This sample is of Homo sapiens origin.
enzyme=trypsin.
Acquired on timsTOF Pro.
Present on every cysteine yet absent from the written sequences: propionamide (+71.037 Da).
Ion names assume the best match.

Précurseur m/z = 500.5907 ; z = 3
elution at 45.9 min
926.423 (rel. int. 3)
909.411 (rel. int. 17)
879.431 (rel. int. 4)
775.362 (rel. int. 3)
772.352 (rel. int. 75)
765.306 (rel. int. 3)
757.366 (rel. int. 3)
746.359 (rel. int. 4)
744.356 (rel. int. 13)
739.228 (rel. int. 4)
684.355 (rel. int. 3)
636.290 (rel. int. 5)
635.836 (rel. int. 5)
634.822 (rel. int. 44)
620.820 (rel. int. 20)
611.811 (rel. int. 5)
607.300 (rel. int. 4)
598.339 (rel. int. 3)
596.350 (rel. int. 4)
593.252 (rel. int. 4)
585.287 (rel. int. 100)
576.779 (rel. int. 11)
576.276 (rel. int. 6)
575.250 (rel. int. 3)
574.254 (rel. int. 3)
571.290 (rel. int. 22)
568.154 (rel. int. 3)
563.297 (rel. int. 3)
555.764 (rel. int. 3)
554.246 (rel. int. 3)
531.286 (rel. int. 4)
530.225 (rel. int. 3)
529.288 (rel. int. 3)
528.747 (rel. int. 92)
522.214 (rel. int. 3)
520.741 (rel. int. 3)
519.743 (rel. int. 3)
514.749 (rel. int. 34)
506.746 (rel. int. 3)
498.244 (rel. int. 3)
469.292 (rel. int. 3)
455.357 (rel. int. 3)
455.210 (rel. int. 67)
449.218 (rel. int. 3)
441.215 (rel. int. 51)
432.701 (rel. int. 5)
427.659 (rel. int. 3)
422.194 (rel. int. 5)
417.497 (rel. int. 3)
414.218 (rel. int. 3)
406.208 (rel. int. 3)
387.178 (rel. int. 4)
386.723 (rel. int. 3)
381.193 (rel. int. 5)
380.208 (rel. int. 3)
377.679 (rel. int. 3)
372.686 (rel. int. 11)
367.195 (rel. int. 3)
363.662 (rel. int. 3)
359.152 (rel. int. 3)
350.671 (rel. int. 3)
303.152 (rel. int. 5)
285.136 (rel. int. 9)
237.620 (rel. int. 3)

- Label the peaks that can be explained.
  - b3 +YRE, 449.22
- b5 +WH, 772.35
- b6 +H, 909.41
- b6²⁺, 455.21
- b7²⁺ +F, 528.75
- b8²⁺ +L, 585.29
- b9²⁺ +V, 634.82
- b10²⁺ +V, 684.36
- b5-H2O²⁺, 377.68
- b7-H2O²⁺, 519.74
- b8-H2O²⁺, 576.28
- b8-NH3²⁺, 576.78
- a5, 744.36
- HF internal, 285.14
- HHF internal, 422.19

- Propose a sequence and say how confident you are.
  YREWHHFLVVN
ID confidence: secure
Other candidates: nothing close

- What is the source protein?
  Phosphatidylethanolamine-binding protein 1 (PEBP1, P30086), residues 81 to 91.

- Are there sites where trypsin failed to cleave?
  1, on the C-terminal side of R2.